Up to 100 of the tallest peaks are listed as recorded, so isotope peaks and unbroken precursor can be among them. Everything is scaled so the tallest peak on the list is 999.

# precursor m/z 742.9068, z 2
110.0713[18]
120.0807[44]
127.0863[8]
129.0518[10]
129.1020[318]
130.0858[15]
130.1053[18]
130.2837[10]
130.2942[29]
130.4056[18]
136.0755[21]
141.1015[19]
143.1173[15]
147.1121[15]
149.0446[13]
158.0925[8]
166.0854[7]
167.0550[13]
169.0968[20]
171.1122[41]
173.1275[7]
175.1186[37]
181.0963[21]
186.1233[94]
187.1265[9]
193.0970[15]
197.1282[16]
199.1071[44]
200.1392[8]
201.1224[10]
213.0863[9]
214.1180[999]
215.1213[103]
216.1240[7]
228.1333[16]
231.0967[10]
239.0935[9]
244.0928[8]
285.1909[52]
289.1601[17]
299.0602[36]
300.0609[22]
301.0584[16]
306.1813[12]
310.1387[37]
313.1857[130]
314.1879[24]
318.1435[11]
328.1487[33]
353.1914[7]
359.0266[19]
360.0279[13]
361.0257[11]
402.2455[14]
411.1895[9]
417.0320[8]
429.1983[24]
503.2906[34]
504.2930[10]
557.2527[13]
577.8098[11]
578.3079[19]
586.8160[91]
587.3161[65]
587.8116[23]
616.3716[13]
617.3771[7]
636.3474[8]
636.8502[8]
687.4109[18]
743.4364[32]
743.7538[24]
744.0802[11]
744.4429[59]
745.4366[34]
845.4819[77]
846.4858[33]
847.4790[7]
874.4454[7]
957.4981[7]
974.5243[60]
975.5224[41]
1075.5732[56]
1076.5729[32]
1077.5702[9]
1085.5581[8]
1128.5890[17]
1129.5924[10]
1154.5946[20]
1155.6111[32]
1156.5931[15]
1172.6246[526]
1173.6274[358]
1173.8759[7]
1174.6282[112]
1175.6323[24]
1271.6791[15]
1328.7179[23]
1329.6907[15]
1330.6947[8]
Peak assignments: y1 +R (175.1186) | y2 +N (289.1601) | y3 +L (402.2455) | y4 +T (503.2906) | y5 +L (616.3716) | y6 +A (687.4109) | y8 +TG (845.4819) | y9 +E (974.5243) | y10 +T (1075.5732) | y11 +P (1172.6246) | y11(2+) (586.8160) | y12(2+) +V (636.3474) | y13 +G (1328.7179) | b2 +(+57.02)-VG (214.1180) | b3 +V (313.1857) | y1-NH3 (158.0925) | y9-NH3 (957.4981) | y11-H2O(2+) (577.8098) | y11-NH3(2+) (578.3079) | a1 (129.1020) | a2 (186.1233) | a3 (285.1909) | internal PT-CO (171.1122) | internal PT-H2O (181.0963) | internal VP (197.1282) | internal PT (199.1071) | internal LN-CO (200.1392) | internal TE-H2O (213.0863) | internal LN (228.1333) | internal TE (231.0967) | internal PTE-H2O (310.1387) | internal PTE (328.1487) | internal PTET (429.1983) | internal PTETGA (557.2527) | a1 M+1 (130.1053) | a2 M+1 (187.1265) | b2 M+1 (215.1213) | b2 M+2 (216.1240) | b3 M+1 (314.1879) | y4 M+1 (504.2930) | y11(2+) M+1 (587.3161) | y5 M+1 (617.3771) | y12(2+) M+1 (636.8502) | y8 M+1 (846.4858) | y9 M+1 (975.5224) | y10 M+1 (1076.5729) | y10 M+2 (1077.5702) | y11 M+1 (1173.6274) | y11 M+2 (1174.6282) | y11 M+3 (1175.6323)
Sequences that fit: {"(+57.02)-VGVPTETGALTLNR": 0.90}
Precursor mass error: -0.3 ppm
Share of listed intensity explained: 82%
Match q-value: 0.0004
Precursor neutral mass: 1483.799 Da

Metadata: Recorded for this sample: material: lung. The peptides come from proteins digested with trypsin. Precursors were fragmented using HCD.